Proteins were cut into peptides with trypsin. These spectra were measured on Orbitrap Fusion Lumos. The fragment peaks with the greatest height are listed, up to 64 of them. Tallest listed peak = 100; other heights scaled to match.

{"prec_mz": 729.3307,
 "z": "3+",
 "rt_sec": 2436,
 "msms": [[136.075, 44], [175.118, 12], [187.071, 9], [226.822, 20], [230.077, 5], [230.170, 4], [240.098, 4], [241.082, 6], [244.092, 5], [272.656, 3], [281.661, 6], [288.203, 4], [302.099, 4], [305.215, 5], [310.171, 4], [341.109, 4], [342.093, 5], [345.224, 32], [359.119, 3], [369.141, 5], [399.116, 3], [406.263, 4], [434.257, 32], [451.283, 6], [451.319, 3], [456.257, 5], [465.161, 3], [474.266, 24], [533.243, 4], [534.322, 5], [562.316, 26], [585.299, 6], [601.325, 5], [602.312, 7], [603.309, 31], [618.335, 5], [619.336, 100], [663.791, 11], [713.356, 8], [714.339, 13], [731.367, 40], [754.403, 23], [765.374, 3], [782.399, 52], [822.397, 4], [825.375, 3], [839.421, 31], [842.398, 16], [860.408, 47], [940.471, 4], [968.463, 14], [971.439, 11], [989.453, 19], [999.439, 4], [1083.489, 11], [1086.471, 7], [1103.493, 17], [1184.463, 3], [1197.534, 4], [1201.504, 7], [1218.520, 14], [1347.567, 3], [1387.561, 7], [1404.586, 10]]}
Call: [TMTpro]-EQGYGEDNEEQEEGLR - 99%
Modifications: a TMTpro tag on the N-terminus
Elemental formula: C83[13C]7H137N23[15N]2O38
Theoretical neutral mass: 2184.9732 Da
Precursor mass error: -1.3 ppm
Bonds covered: 15 of 15
Precursor neutral mass: 2184.970 Da
Explained peaks: 136.075: immonium Y, 175.118: y(1), 187.071: internal-GE, 230.077: internal-DN, 244.092: internal-NE, 288.203: y(2), 302.099: internal-GED, 305.215: whole tag, 341.109: internal-EDN-H2O, 345.224: y(3), 359.119: internal-EDN, 406.263: a(1), 434.257: b(1), 456.257: y(4)-H2O, 465.161: internal-YGED, 474.266: y(4), 534.322: a(2), 562.316: b(2), 585.299: y(5)-H2O, 601.325: b(3)-H2O, 602.312: b(3)-NH3, 603.309: y(5), 619.336: b(3), 713.356: y(6)-H2O, 714.339: y(6)-NH3, 731.367: y(6), 754.403: a(4), 765.374: b(4)-NH3, 782.399: b(4), 822.397: b(5)-NH3, 839.421: b(5), 842.398: y(7)-H2O, 860.408: y(7), 940.471: a(6), 968.463: b(6), 971.439: y(8)-H2O, 989.453: y(8), 1083.489: b(7), 1086.471: y(9)-NH3, 1103.493: y(9), 1197.534: b(8), 1201.504: y(10)-NH3, 1218.520: y(10), 1347.567: y(11), 1387.561: y(12)-NH3, 1404.586: y(12)